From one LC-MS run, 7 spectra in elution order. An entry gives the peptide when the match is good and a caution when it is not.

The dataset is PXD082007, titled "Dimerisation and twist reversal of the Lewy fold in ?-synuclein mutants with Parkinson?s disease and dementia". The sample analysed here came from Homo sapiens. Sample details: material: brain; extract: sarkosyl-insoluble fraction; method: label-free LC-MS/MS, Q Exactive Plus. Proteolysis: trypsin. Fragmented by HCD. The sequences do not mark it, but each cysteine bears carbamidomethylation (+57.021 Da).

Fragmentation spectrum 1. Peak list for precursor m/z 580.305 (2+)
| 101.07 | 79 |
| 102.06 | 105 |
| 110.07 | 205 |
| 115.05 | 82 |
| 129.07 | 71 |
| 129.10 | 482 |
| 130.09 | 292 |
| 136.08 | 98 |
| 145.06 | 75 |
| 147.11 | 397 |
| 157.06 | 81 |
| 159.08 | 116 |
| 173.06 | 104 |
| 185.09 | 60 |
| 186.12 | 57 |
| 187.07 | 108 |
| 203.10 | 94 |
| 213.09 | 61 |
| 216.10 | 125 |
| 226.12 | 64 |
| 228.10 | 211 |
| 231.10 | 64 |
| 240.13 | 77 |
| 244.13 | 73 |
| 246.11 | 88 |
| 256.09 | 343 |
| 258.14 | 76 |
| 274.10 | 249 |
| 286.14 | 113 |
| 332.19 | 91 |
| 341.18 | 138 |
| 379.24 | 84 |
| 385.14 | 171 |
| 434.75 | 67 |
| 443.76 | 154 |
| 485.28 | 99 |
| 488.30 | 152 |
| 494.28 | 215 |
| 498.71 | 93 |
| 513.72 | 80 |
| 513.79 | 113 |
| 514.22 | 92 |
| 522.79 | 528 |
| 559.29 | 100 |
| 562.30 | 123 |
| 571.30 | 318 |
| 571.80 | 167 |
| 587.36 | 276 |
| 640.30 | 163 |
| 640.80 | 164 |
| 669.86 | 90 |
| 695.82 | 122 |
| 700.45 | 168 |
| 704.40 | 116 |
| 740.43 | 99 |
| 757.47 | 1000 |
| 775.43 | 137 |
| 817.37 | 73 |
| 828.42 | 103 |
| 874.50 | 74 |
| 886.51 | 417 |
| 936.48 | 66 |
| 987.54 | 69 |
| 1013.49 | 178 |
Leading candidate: DGTEGLVRGQK, near certain, 99%
Cleavages seen: 9 of 10 | Source protein: ATP synthase F(1) complex subunit beta, mitochondrial (ATP5F1B, P06576) | Order taken from the database: G9-Q10
Peak assignments:
| 101.07 | 79 | Q immonium
| 102.06 | 105 | E immonium
| 110.07 | 205 | n/a
| 115.05 | 82 | n/a
| 129.07 | 71 | n/a
| 129.10 | 482 | y1-H2O
| 130.09 | 292 | y1-NH3
| 136.08 | 98 | n/a
| 145.06 | 75 | a2
| 147.11 | 397 | y1
| 157.06 | 81 | n/a
| 159.08 | 116 | GT internal
| 173.06 | 104 | b2
| 185.09 | 60 | n/a
| 186.12 | 57 | n/a
| 187.07 | 108 | EG internal
| 203.10 | 94 | TE-CO internal
| 213.09 | 61 | TE-H2O internal
| 216.10 | 125 | n/a
| 226.12 | 64 | n/a
| 228.10 | 211 | n/a
| 231.10 | 64 | TE internal
| 240.13 | 77 | n/a
| 244.13 | 73 | n/a
| 246.11 | 88 | a3
| 256.09 | 343 | b3-H2O
| 258.14 | 76 | y2-NH3
| 274.10 | 249 | b3
| 286.14 | 113 | n/a
| 332.19 | 91 | y3
| 341.18 | 138 | n/a
| 379.24 | 84 | y7++
| 385.14 | 171 | b4-H2O
| 434.75 | 67 | y8-H2O++
| 443.76 | 154 | y8++
| 485.28 | 99 | y9-H2O++
| 488.30 | 152 | y4
| 494.28 | 215 | y9++
| 498.71 | 93 | n/a
| 513.72 | 80 | n/a
| 513.79 | 113 | y10-H2O++
| 514.22 | 92 | n/a
| 522.79 | 528 | y10++
| 559.29 | 100 | n/a
| 562.30 | 123 | n/a
| 571.30 | 318 | prec-H2O++
| 571.80 | 167 | prec-NH3++
| 587.36 | 276 | y5
| 640.30 | 163 | n/a
| 640.80 | 164 | n/a
| 669.86 | 90 | n/a
| 695.82 | 122 | n/a
| 700.45 | 168 | y6
| 704.40 | 116 | n/a
| 740.43 | 99 | y7-NH3
| 757.47 | 1000 | y7
| 775.43 | 137 | n/a
| 817.37 | 73 | n/a
| 828.42 | 103 | b8
| 874.50 | 74 | n/a
| 886.51 | 417 | y8
| 936.48 | 66 | n/a
| 987.54 | 69 | n/a
| 1013.49 | 178 | b10

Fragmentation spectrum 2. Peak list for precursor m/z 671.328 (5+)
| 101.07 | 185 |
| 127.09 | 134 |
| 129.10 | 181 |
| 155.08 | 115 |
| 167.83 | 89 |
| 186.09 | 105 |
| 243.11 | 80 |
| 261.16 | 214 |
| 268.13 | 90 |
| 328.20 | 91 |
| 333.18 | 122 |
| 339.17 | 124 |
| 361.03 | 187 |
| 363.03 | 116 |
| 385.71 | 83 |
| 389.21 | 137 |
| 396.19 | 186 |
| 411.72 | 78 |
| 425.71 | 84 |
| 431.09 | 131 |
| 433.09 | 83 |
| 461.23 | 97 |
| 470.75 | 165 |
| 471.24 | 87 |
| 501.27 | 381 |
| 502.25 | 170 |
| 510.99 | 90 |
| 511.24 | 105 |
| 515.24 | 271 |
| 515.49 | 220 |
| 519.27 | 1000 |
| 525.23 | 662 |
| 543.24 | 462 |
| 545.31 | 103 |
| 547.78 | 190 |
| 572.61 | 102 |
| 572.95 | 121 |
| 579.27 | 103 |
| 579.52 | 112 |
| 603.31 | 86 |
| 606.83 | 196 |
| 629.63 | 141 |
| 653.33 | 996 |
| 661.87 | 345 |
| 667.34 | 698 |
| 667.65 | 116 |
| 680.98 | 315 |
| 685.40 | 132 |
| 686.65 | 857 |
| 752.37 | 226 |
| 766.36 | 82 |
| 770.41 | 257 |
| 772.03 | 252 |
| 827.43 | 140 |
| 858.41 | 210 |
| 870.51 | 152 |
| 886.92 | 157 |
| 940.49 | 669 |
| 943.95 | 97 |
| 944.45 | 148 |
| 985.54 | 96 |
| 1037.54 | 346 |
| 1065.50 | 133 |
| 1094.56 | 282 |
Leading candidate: unidentified

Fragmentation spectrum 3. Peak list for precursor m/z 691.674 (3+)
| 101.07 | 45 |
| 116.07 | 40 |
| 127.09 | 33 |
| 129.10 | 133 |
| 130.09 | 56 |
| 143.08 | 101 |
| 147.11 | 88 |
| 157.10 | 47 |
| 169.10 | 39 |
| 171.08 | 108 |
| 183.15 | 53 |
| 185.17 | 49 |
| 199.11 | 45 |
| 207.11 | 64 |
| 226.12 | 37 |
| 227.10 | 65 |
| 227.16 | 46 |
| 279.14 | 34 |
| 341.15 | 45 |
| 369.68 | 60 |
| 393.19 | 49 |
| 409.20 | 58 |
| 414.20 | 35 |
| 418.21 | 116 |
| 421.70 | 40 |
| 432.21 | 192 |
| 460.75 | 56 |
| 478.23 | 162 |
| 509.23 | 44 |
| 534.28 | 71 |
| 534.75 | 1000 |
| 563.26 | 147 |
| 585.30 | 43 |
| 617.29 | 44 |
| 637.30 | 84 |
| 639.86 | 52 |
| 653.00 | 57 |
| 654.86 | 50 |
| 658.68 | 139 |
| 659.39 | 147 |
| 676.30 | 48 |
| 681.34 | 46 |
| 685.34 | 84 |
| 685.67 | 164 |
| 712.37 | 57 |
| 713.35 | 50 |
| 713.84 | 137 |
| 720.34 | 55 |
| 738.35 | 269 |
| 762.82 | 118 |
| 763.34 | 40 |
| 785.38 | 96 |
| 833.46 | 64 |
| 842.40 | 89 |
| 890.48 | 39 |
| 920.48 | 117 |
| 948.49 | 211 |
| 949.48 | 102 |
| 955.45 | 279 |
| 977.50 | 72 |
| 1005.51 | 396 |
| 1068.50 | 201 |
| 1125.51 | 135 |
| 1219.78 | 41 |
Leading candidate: DGPRGPTGPIGP[Oxidation]P[Oxidation]GPAGQP[Oxidation]GDK, likely, 75%; else something else, long shot, 25%
Peak assignments:
| 101.07 | 45 | Q immonium
| 116.07 | 40 | n/a
| 127.09 | 33 | n/a
| 129.10 | 133 | y1-H2O
| 130.09 | 56 | y1-NH3
| 143.08 | 101 | GP[Oxidation]-CO internal
| 147.11 | 88 | y1
| 157.10 | 47 | n/a
| 169.10 | 39 | PA internal
| 171.08 | 108 | GP[Oxidation] internal
| 183.15 | 53 | n/a
| 185.17 | 49 | n/a
| 199.11 | 45 | PT internal
| 207.11 | 64 | n/a
| 226.12 | 37 | GPA internal
| 227.10 | 65 | P[Oxidation]P[Oxidation] internal
| 227.16 | 46 | n/a
| 279.14 | 34 | n/a
| 341.15 | 45 | GP[Oxidation]P[Oxidation]G internal
| 369.68 | 60 | b8++
| 393.19 | 49 | y8++
| 409.20 | 58 | b9-H2O++
| 414.20 | 35 | y4-H2O
| 418.21 | 116 | b9++
| 421.70 | 40 | y9++
| 432.21 | 192 | y4
| 460.75 | 56 | n/a
| 478.23 | 162 | y10++
| 509.23 | 44 | n/a
| 534.28 | 71 | n/a
| 534.75 | 1000 | y11++
| 563.26 | 147 | y12++
| 585.30 | 43 | n/a
| 617.29 | 44 | y6
| 637.30 | 84 | n/a
| 639.86 | 52 | n/a
| 653.00 | 57 | n/a
| 654.86 | 50 | n/a
| 658.68 | 139 | n/a
| 659.39 | 147 | n/a
| 676.30 | 48 | n/a
| 681.34 | 46 | n/a
| 685.34 | 84 | n/a
| 685.67 | 164 | prec-H2O+++
| 712.37 | 57 | n/a
| 713.35 | 50 | n/a
| 713.84 | 137 | n/a
| 720.34 | 55 | b8-H2O
| 738.35 | 269 | b8
| 762.82 | 118 | n/a
| 763.34 | 40 | n/a
| 785.38 | 96 | y8
| 833.46 | 64 | n/a
| 842.40 | 89 | y9
| 890.48 | 39 | n/a
| 920.48 | 117 | n/a
| 948.49 | 211 | b10
| 949.48 | 102 | n/a
| 955.45 | 279 | y10
| 977.50 | 72 | n/a
| 1005.51 | 396 | b11
| 1068.50 | 201 | y11
| 1125.51 | 135 | y12
| 1219.78 | 41 | n/a

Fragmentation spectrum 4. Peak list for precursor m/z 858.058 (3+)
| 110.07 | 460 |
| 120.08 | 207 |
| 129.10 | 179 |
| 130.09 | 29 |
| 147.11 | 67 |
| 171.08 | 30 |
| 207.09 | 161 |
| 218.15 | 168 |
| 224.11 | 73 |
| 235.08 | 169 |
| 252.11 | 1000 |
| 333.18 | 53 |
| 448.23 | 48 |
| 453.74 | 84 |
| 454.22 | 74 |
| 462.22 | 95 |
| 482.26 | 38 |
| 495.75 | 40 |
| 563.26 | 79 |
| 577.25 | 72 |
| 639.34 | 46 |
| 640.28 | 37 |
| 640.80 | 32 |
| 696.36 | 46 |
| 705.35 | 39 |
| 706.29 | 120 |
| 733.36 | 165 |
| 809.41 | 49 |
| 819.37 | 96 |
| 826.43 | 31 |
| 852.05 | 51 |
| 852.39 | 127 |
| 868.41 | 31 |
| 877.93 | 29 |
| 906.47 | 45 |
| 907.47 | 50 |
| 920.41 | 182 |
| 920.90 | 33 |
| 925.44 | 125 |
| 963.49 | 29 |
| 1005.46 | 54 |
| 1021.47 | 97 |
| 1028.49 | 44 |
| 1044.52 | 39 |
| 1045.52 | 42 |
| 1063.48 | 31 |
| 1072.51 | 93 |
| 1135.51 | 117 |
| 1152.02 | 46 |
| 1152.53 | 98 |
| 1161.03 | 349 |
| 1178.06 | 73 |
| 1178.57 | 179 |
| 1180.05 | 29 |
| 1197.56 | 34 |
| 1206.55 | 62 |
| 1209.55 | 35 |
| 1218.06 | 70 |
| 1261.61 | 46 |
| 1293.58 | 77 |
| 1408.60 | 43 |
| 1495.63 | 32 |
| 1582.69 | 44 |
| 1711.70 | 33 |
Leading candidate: HNPVDGIKESSDSANTTIEDEDAK, near certain, 99%
Cleavages seen: 21 of 23 | Source protein: Calcium/calmodulin-dependent protein kinase type II subunit beta (CAMK2B, Q13554) | Order taken from the database: P3-V4, G6-I7
Peak assignments:
| 110.07 | 460 | H immonium
| 120.08 | 207 | n/a
| 129.10 | 179 | y1-H2O
| 130.09 | 29 | y1-NH3
| 147.11 | 67 | y1
| 171.08 | 30 | n/a
| 207.09 | 161 | n/a
| 218.15 | 168 | y2
| 224.11 | 73 | a2
| 235.08 | 169 | b2-NH3
| 252.11 | 1000 | b2
| 333.18 | 53 | y3
| 448.23 | 48 | b4
| 453.74 | 84 | n/a
| 454.22 | 74 | n/a
| 462.22 | 95 | y4
| 482.26 | 38 | PVDGI internal
| 495.75 | 40 | b9++
| 563.26 | 79 | b5
| 577.25 | 72 | y5
| 639.34 | 46 | n/a
| 640.28 | 37 | n/a
| 640.80 | 32 | n/a
| 696.36 | 46 | n/a
| 705.35 | 39 | n/a
| 706.29 | 120 | y6
| 733.36 | 165 | b7
| 809.41 | 49 | n/a
| 819.37 | 96 | y7
| 826.43 | 31 | n/a
| 852.05 | 51 | prec-H2O+++
| 852.39 | 127 | prec-NH3+++
| 868.41 | 31 | n/a
| 877.93 | 29 | n/a
| 906.47 | 45 | n/a
| 907.47 | 50 | n/a
| 920.41 | 182 | y8
| 920.90 | 33 | n/a
| 925.44 | 125 | n/a
| 963.49 | 29 | n/a
| 1005.46 | 54 | y19++
| 1021.47 | 97 | y9
| 1028.49 | 44 | n/a
| 1044.52 | 39 | n/a
| 1045.52 | 42 | n/a
| 1063.48 | 31 | n/a
| 1072.51 | 93 | n/a
| 1135.51 | 117 | y10
| 1152.02 | 46 | y22-H2O++
| 1152.53 | 98 | y22-NH3++
| 1161.03 | 349 | y22++
| 1178.06 | 73 | n/a
| 1178.57 | 179 | n/a
| 1180.05 | 29 | n/a
| 1197.56 | 34 | n/a
| 1206.55 | 62 | y11
| 1209.55 | 35 | y23-NH3++
| 1218.06 | 70 | y23++
| 1261.61 | 46 | n/a
| 1293.58 | 77 | y12
| 1408.60 | 43 | y13
| 1495.63 | 32 | y14
| 1582.69 | 44 | y15
| 1711.70 | 33 | y16

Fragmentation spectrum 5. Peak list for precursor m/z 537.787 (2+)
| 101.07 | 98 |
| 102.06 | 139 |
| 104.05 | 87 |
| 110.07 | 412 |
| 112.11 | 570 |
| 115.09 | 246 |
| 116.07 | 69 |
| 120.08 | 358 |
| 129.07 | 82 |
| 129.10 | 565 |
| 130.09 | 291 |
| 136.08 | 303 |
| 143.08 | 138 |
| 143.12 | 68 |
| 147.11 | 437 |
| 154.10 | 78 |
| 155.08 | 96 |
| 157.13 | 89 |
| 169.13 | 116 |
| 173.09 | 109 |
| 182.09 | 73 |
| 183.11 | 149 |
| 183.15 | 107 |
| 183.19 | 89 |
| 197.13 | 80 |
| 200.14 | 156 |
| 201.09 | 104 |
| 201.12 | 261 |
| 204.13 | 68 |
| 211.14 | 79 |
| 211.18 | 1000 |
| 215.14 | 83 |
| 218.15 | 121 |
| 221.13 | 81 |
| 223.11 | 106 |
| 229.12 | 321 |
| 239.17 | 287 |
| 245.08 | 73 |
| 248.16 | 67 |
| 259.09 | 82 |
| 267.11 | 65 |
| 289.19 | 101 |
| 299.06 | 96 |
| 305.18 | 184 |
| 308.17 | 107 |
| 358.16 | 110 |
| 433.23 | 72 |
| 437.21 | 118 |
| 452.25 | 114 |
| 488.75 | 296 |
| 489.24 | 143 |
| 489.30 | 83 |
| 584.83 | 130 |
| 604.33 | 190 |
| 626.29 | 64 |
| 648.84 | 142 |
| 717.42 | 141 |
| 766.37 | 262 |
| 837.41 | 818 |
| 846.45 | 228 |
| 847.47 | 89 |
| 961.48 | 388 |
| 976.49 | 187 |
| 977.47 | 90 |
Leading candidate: IDEIDAIGTK, very likely, 95%
Cleavages seen: 8 of 9 | Order taken from the database: A6-I7
Peak assignments:
| 101.07 | 98 | n/a
| 102.06 | 139 | E immonium
| 104.05 | 87 | n/a
| 110.07 | 412 | n/a
| 112.11 | 570 | n/a
| 115.09 | 246 | n/a
| 116.07 | 69 | n/a
| 120.08 | 358 | n/a
| 129.07 | 82 | n/a
| 129.10 | 565 | y1-H2O
| 130.09 | 291 | y1-NH3
| 136.08 | 303 | n/a
| 143.08 | 138 | n/a
| 143.12 | 68 | n/a
| 147.11 | 437 | y1
| 154.10 | 78 | n/a
| 155.08 | 96 | n/a
| 157.13 | 89 | n/a
| 169.13 | 116 | n/a
| 173.09 | 109 | n/a
| 182.09 | 73 | n/a
| 183.11 | 149 | n/a
| 183.15 | 107 | n/a
| 183.19 | 89 | n/a
| 197.13 | 80 | n/a
| 200.14 | 156 | n/a
| 201.09 | 104 | n/a
| 201.12 | 261 | a2
| 204.13 | 68 | n/a
| 211.14 | 79 | n/a
| 211.18 | 1000 | n/a
| 215.14 | 83 | n/a
| 218.15 | 121 | n/a
| 221.13 | 81 | n/a
| 223.11 | 106 | n/a
| 229.12 | 321 | b2
| 239.17 | 287 | n/a
| 245.08 | 73 | n/a
| 248.16 | 67 | y2
| 259.09 | 82 | n/a
| 267.11 | 65 | n/a
| 289.19 | 101 | n/a
| 299.06 | 96 | n/a
| 305.18 | 184 | y3
| 308.17 | 107 | n/a
| 358.16 | 110 | b3
| 433.23 | 72 | n/a
| 437.21 | 118 | n/a
| 452.25 | 114 | n/a
| 488.75 | 296 | n/a
| 489.24 | 143 | n/a
| 489.30 | 83 | y5
| 584.83 | 130 | n/a
| 604.33 | 190 | y6
| 626.29 | 64 | n/a
| 648.84 | 142 | n/a
| 717.42 | 141 | y7
| 766.37 | 262 | n/a
| 837.41 | 818 | n/a
| 846.45 | 228 | y8
| 847.47 | 89 | n/a
| 961.48 | 388 | y9
| 976.49 | 187 | n/a
| 977.47 | 90 | n/a

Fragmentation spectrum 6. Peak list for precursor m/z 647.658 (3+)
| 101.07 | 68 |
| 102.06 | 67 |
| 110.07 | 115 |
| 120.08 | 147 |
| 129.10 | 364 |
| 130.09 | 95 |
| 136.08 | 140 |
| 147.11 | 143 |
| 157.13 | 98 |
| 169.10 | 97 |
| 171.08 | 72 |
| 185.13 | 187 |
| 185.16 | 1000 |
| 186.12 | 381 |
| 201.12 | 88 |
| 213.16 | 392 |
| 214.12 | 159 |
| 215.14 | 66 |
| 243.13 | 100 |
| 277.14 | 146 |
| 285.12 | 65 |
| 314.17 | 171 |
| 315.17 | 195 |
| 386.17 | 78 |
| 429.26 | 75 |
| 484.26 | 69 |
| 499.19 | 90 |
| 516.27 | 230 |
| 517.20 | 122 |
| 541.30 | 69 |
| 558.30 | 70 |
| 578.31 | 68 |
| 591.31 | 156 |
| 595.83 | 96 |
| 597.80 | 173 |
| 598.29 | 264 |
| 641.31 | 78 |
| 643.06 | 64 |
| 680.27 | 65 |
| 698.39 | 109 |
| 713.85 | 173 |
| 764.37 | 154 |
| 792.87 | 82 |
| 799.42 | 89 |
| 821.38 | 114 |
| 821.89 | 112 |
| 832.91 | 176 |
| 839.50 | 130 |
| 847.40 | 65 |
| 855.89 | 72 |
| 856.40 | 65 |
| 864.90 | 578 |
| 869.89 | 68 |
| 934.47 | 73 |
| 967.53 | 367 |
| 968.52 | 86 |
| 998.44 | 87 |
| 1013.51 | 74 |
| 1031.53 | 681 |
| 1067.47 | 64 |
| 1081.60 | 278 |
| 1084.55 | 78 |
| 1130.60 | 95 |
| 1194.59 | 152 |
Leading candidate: VLSGGTTMYPGIADRM[Oxidation]QK, near certain, 98%
Cleavages seen: 10 of 17 | Order taken from the database: V1-L2, G5-T6, T7-M8, G11-I12, A13-D14, R15-Q17
Peak assignments:
| 101.07 | 68 | Q immonium
| 102.06 | 67 | n/a
| 110.07 | 115 | n/a
| 120.08 | 147 | n/a
| 129.10 | 364 | y1-H2O
| 130.09 | 95 | y1-NH3
| 136.08 | 140 | Y immonium
| 147.11 | 143 | y1
| 157.13 | 98 | IA-CO internal
| 169.10 | 97 | n/a
| 171.08 | 72 | n/a
| 185.13 | 187 | IA internal
| 185.16 | 1000 | a2
| 186.12 | 381 | n/a
| 201.12 | 88 | LS internal
| 213.16 | 392 | b2
| 214.12 | 159 | n/a
| 215.14 | 66 | n/a
| 243.13 | 100 | n/a
| 277.14 | 146 | n/a
| 285.12 | 65 | n/a
| 314.17 | 171 | n/a
| 315.17 | 195 | n/a
| 386.17 | 78 | n/a
| 429.26 | 75 | n/a
| 484.26 | 69 | y9-CH4SO++
| 499.19 | 90 | n/a
| 516.27 | 230 | y9++
| 517.20 | 122 | n/a
| 541.30 | 69 | n/a
| 558.30 | 70 | n/a
| 578.31 | 68 | y4
| 591.31 | 156 | n/a
| 595.83 | 96 | n/a
| 597.80 | 173 | y10++
| 598.29 | 264 | n/a
| 641.31 | 78 | n/a
| 643.06 | 64 | n/a
| 680.27 | 65 | n/a
| 698.39 | 109 | n/a
| 713.85 | 173 | y12++
| 764.37 | 154 | y6
| 792.87 | 82 | y14++
| 799.42 | 89 | n/a
| 821.38 | 114 | y15++
| 821.89 | 112 | n/a
| 832.91 | 176 | y16-CH4SO++
| 839.50 | 130 | n/a
| 847.40 | 65 | n/a
| 855.89 | 72 | y16-H2O++
| 856.40 | 65 | y16-NH3++
| 864.90 | 578 | y16++
| 869.89 | 68 | n/a
| 934.47 | 73 | y8
| 967.53 | 367 | y9-CH4SO
| 968.52 | 86 | n/a
| 998.44 | 87 | n/a
| 1013.51 | 74 | y9-H2O
| 1031.53 | 681 | y9
| 1067.47 | 64 | n/a
| 1081.60 | 278 | n/a
| 1084.55 | 78 | n/a
| 1130.60 | 95 | y10-CH4SO
| 1194.59 | 152 | y10

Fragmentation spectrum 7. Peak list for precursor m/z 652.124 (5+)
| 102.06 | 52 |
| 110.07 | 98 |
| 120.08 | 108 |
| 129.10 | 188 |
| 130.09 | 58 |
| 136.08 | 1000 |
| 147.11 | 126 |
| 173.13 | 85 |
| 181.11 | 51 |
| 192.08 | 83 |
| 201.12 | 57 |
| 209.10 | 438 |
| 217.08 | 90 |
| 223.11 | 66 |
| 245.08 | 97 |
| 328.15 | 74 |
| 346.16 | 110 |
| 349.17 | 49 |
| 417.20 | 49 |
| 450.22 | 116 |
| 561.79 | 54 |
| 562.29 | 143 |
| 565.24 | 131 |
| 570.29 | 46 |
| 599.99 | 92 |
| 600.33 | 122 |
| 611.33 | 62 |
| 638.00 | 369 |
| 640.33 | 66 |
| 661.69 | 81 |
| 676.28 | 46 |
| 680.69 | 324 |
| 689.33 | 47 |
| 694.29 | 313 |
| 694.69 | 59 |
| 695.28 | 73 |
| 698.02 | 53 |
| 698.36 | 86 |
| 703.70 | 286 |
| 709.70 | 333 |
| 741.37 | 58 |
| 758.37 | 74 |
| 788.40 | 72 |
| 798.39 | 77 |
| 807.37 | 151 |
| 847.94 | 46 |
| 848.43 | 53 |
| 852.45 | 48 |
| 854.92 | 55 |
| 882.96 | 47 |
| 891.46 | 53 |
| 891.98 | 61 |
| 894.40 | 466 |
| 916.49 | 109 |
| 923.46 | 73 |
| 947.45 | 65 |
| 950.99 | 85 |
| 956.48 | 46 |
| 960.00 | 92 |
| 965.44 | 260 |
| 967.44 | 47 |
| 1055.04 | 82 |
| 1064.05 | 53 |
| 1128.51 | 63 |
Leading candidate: AHHAAGQSVRSGRLGAGALNAGSYASLEDTSDK via the M+2 peak, near certain, 98%
Cleavages seen: 17 of 32 | Source protein: CLIP-associating protein 2 (CLASP2, O75122) | Order taken from the database: A1-H2, A5-A18, S31-D32
Peak assignments:
| 102.06 | 52 | E immonium
| 110.07 | 98 | H immonium
| 120.08 | 108 | n/a
| 129.10 | 188 | y1-H2O
| 130.09 | 58 | y1-NH3
| 136.08 | 1000 | Y immonium
| 147.11 | 126 | y1
| 173.13 | 85 | SL-CO internal
| 181.11 | 51 | a2
| 192.08 | 83 | n/a
| 201.12 | 57 | SL internal
| 209.10 | 438 | b2
| 217.08 | 90 | DT internal
| 223.11 | 66 | n/a
| 245.08 | 97 | ED internal
| 328.15 | 74 | b3-H2O
| 346.16 | 110 | b3
| 349.17 | 49 | y3
| 417.20 | 49 | b4
| 450.22 | 116 | y4
| 561.79 | 54 | n/a
| 562.29 | 143 | b18+++
| 565.24 | 131 | y5
| 570.29 | 46 | n/a
| 599.99 | 92 | b19+++
| 600.33 | 122 | n/a
| 611.33 | 62 | n/a
| 638.00 | 369 | b20+++
| 640.33 | 66 | n/a
| 661.69 | 81 | b21+++
| 676.28 | 46 | y6-H2O
| 680.69 | 324 | b22+++
| 689.33 | 47 | n/a
| 694.29 | 313 | y6
| 694.69 | 59 | n/a
| 695.28 | 73 | n/a
| 698.02 | 53 | n/a
| 698.36 | 86 | n/a
| 703.70 | 286 | n/a
| 709.70 | 333 | b23+++
| 741.37 | 58 | n/a
| 758.37 | 74 | n/a
| 788.40 | 72 | n/a
| 798.39 | 77 | n/a
| 807.37 | 151 | y7
| 847.94 | 46 | n/a
| 848.43 | 53 | n/a
| 852.45 | 48 | n/a
| 854.92 | 55 | n/a
| 882.96 | 47 | n/a
| 891.46 | 53 | n/a
| 891.98 | 61 | n/a
| 894.40 | 466 | y8
| 916.49 | 109 | n/a
| 923.46 | 73 | n/a
| 947.45 | 65 | n/a
| 950.99 | 85 | n/a
| 956.48 | 46 | n/a
| 960.00 | 92 | n/a
| 965.44 | 260 | y9
| 967.44 | 47 | n/a
| 1055.04 | 82 | b23-H2O++
| 1064.05 | 53 | b23++
| 1128.51 | 63 | y10